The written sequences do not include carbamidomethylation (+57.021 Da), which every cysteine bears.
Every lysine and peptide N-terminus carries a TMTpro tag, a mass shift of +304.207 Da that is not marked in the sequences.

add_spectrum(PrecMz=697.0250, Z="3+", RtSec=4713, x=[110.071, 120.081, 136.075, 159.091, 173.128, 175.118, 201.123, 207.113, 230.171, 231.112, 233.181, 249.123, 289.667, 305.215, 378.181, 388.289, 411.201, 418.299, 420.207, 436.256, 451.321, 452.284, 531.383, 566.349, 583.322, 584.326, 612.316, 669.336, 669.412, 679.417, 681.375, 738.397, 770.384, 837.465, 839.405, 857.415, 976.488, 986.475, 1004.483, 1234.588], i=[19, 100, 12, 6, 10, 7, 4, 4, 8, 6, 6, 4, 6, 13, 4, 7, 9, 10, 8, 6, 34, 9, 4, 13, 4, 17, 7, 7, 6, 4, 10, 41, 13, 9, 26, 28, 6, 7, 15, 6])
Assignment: FCGTSFFTVGDDK, probability 0.99
Formula: C82[13C]14H143N17[15N]4O28S | Calculated monoisotopic mass: 2088.0483 Da | Share of listed intensity explained: 75% | Source protein: DDB1- and CUL4-associated factor 13 (DCAF13, Q9NV06) | Precursor neutral mass: 2088.053 Da
What each peak is:
mz,ion
120.081,imm F
173.128,internal TV-CO
201.123,internal TV
231.112,internal FT-H2O
249.123,internal FT
305.215,cleaved tag
451.321,y1
452.284,b1
566.349,y2
584.326,a2
612.316,b2
669.336,b3
681.375,y3
738.397,y4
770.384,b4
837.465,y5
839.405,b5-H2O
857.415,b5
976.488,a6
986.475,b6-H2O
1004.483,b6
1234.588,b8-H2O

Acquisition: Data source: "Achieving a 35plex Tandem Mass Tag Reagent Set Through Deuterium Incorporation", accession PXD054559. Organism of origin: Homo sapiens. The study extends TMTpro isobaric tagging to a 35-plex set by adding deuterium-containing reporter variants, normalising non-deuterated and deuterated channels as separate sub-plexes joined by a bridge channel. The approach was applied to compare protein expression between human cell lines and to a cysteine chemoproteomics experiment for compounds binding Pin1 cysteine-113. Experimental condition: material: cells. The protein sample was treated with trypsin for digestion. Fragmentation method: HCD.